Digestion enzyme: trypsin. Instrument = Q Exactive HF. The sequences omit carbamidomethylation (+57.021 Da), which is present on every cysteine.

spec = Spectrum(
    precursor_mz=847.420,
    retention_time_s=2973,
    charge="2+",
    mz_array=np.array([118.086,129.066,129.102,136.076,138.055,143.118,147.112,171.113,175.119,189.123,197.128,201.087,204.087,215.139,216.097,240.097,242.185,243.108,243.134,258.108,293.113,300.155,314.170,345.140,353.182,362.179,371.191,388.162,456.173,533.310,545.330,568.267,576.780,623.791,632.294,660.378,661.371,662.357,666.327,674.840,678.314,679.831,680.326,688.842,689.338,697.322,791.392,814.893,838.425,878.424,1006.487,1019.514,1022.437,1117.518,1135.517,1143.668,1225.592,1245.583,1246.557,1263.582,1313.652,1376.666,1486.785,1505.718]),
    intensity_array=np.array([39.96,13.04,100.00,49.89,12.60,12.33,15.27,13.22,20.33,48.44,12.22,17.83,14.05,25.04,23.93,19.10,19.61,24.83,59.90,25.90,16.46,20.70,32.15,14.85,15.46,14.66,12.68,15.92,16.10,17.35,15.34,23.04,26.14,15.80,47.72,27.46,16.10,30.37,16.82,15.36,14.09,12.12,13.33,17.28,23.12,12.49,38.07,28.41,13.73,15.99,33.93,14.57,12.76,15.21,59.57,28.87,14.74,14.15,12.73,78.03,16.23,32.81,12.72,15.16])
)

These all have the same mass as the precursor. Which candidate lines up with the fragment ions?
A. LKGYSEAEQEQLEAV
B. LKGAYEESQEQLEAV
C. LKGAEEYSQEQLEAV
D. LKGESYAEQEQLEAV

B = LKGAYEESQEQLEAV. The matched b and y ions number 12 for A, 15 for B, 13 for C and 12 for D.

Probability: 98%
What each peak is:
118.086,y1
189.123,y2
242.185,b2
533.310,b5
662.357,b6
791.392,b7
878.424,b8
1006.487,b9
1135.517,b10
568.267,b10++
1263.582,b11
632.294,b11++
1376.666,b12
688.842,b12++
1505.718,b13
171.113,y2-H2O
300.155,y3-H2O
1117.518,b10-H2O
1245.583,b11-H2O
1246.557,b11-NH3
623.791,b11-NH3++
679.831,b12-H2O++
680.326,b12-NH3++
838.425,precursor-H2O++
129.066,int GA
201.087,int EA
215.139,int LE-CO
216.097,int SQ
240.097,int QE-H2O
243.134,int LE
258.108,int QE
293.113,int YE
314.170,int LEA
345.140,int ESQ
353.182,int EQL-H2O
371.191,int EQL
136.076,imm Y
689.338,b12++ M+1